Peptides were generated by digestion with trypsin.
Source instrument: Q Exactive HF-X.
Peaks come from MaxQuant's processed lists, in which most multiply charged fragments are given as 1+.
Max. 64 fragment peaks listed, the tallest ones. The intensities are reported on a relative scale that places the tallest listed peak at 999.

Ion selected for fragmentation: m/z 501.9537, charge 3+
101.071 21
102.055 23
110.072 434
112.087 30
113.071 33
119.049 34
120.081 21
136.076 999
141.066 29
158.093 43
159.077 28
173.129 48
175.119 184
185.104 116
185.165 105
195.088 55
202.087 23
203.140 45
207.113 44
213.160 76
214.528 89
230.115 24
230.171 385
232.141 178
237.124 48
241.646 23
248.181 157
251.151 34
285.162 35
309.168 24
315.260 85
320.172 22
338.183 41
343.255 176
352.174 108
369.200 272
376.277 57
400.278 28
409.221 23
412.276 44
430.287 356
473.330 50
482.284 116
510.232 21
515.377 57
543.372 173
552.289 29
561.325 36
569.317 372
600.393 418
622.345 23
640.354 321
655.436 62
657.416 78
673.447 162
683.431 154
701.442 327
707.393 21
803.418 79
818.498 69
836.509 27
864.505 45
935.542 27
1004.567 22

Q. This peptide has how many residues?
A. Residue count: 12.

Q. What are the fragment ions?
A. 175.119 y1 +R, 232.141 y2 +G, 369.200 y3 +H, 185.104 y3(2+), 482.284 y4 +L, 241.646 y4(2+), 569.317 y5 +S, 285.162 y5(2+), 640.354 y6 +A, 803.418 y7 +Y, 343.255 b1 +[TMT6plex]-L, 430.287 b2 +S, 543.372 b3 +L, 600.393 b4 +G, 701.442 b5 +T, 864.505 b6 +Y, 935.542 b7 +A, 158.093 y1-NH3, 352.174 y3-NH3, 552.289 y5-NH3, 622.345 y6-H2O, 412.276 b2-H2O, 683.431 b5-H2O, 1004.567 b8-H2O, 315.260 a1, 515.377 a3, 673.447 a5, 836.509 a6, 141.066 GT-H2O internal, 159.077 GT internal, 195.088 HG internal, 251.151 LH internal, 320.172 SLH-H2O internal, 338.183 SLH internal, 409.221 ASLH internal, 110.072 imm. H, 112.087 imm. R-NH3, 136.076 imm. Y, 230.171 tag ion

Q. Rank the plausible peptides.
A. [TMT6plex]-LSLGTYASLHGR
Match confidence: near certain

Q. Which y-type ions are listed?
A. y1, y2, y3, y4, y5, y6 and y7.

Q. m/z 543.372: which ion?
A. m/z 543.372 is due to b3, that is, the first 3 residues (LSL), charge 1+.

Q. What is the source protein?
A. LIM domain and actin-binding protein 1 (LIMA1, Q9UHB6), residues 424 to 435.